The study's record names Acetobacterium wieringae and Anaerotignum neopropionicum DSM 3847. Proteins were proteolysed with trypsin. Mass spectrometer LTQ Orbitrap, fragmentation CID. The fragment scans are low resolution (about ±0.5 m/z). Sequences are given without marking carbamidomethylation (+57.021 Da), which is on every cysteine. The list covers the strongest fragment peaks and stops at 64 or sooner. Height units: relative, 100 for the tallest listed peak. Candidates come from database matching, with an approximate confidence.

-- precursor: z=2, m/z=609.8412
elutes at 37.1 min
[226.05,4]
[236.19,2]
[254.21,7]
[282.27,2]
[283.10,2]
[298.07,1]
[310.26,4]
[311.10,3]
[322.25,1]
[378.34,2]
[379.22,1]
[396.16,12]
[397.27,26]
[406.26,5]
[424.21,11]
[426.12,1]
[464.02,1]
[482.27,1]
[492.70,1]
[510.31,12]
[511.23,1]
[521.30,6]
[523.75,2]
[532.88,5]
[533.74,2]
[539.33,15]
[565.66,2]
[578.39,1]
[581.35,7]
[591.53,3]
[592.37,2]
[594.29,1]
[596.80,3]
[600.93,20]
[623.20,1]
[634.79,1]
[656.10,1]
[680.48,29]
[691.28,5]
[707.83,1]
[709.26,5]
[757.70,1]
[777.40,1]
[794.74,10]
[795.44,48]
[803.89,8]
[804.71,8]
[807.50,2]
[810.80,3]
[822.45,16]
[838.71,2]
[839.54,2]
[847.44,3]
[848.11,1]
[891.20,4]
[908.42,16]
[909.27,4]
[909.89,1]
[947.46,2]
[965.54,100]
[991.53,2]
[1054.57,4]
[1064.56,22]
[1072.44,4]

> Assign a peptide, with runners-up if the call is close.
#1 GPVGLDGLLSYK | very strong

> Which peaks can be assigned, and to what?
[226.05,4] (a3)
[236.19,2] (b3-H2O)
[254.21,7] (b3)
[282.27,2] (unassigned)
[283.10,2] (unassigned)
[298.07,1] (unassigned)
[310.26,4] (y2)
[311.10,3] (unassigned)
[322.25,1] (unassigned)
[378.34,2] (unassigned)
[379.22,1] (unassigned)
[396.16,12] (a5)
[397.27,26] (y3)
[406.26,5] (b5-H2O)
[424.21,11] (b5)
[426.12,1] (unassigned)
[464.02,1] (unassigned)
[482.27,1] (unassigned)
[492.70,1] (unassigned)
[510.31,12] (y4)
[511.23,1] (y4 isotope)
[521.30,6] (b6-H2O)
[523.75,2] (unassigned)
[532.88,5] (y10++)
[533.74,2] (unassigned)
[539.33,15] (b6)
[565.66,2] (unassigned)
[578.39,1] (unassigned)
[581.35,7] (y11++)
[591.53,3] (unassigned)
[592.37,2] (unassigned)
[594.29,1] (unassigned)
[596.80,3] (unassigned)
[600.93,20] (parent-H2O++)
[623.20,1] (unassigned)
[634.79,1] (unassigned)
[656.10,1] (unassigned)
[680.48,29] (y6)
[691.28,5] (b8-H2O)
[707.83,1] (unassigned)
[709.26,5] (b8)
[757.70,1] (unassigned)
[777.40,1] (unassigned)
[794.74,10] (unassigned)
[795.44,48] (y7)
[803.89,8] (unassigned)
[804.71,8] (unassigned)
[807.50,2] (unassigned)
[810.80,3] (unassigned)
[822.45,16] (b9)
[838.71,2] (unassigned)
[839.54,2] (unassigned)
[847.44,3] (unassigned)
[848.11,1] (unassigned)
[891.20,4] (unassigned)
[908.42,16] (y8)
[909.27,4] (y8 isotope)
[909.89,1] (unassigned)
[947.46,2] (y9-H2O)
[965.54,100] (y9)
[991.53,2] (unassigned)
[1054.57,4] (b11-H2O)
[1064.56,22] (y10)
[1072.44,4] (b11)

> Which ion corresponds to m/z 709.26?
m/z 709.26 is identified as b8, representing the first 8 residues (GPVGLDGL), charge 1+.

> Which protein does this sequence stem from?
Gamma-glutamyl phosphate reductase (proA, A0ABY6HGQ0, Acetobacterium wieringae), residues 389 to 400.

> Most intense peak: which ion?
The annotation at m/z 965.54 is y9, which stands for the last 9 residues (GLDGLLSYK), charge 1+.

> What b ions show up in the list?
b3, b5, b6, b8, b9 and b11.